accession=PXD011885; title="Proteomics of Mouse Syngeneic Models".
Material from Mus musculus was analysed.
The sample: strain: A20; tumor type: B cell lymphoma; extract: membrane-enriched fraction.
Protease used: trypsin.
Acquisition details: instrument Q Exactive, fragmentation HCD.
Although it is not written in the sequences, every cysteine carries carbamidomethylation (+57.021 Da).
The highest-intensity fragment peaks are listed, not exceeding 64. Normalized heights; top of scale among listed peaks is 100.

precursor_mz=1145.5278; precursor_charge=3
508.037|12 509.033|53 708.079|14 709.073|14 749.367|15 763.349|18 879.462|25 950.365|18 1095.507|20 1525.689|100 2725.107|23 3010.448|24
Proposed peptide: KEFVEVFPMQDSGADGTAPAFDSSTATMNLDR
Match confidence: 60%
Labelled peaks: 749.37 (y6), 1095.51 (y10), 1525.69 (y14), 763.35 (y14^2), 879.46 (b7)